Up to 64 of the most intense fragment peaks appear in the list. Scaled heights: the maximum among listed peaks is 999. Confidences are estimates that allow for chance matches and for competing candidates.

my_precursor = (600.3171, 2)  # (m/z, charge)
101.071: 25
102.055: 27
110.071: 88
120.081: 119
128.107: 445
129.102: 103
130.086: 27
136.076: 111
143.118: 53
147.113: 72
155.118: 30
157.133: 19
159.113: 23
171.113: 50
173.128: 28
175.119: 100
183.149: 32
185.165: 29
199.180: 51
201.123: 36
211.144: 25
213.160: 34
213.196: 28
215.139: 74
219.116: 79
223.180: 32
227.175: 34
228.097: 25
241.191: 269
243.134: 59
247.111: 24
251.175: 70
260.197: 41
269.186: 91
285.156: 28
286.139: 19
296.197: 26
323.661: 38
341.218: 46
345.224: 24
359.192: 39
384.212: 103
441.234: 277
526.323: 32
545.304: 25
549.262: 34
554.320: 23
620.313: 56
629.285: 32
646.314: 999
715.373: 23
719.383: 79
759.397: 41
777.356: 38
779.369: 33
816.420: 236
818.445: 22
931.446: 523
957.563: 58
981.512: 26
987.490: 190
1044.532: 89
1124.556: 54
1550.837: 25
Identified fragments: imm. E at 102.055, a1 at 128.107, internal-GL-CO at 143.118, internal-GL at 171.113, y1 at 175.119, internal-LP-CO at 183.149, internal-LP at 211.144, a2 at 241.191, b2-H2O at 251.175, b2 at 269.186, internal-LDG at 286.139, y6²⁺ at 323.661, b3 at 384.212, b4 at 441.234, a5 at 526.323, y5 at 549.262, b5 at 554.320, y6-NH3 at 629.285, y6 at 646.314, y7 at 759.397, y8 at 816.420, y9 at 931.446, y10 at 1044.532
Top hit: [Acetyl]-ILDGLPGSTER [85%] / other [15%]
Modified residues: acetylation on the N-terminus
Calculated mass: 1198.6194 Da
Matched intensity: 65%
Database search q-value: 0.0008
Protein: Poly(RC)-binding protein 3-like (LOC104223695, A0A1U7WGU5)
Protein positions: 156-166
Measured neutral mass: 1198.620 Da

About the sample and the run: The specimen is from Nicotiana benthamiana. Sample details: material: leaf nuclear fractions and isolated Cajal bodies; extract: fluorescence-activated sorted nuclei and particles, crosslink reversed; method: label-free, Orbitrap Exploris 480, top20 HCD; pooled peak list. The proteins were cleaved with trypsin. Charge deconvolution was applied to those fragments whose charge was readable.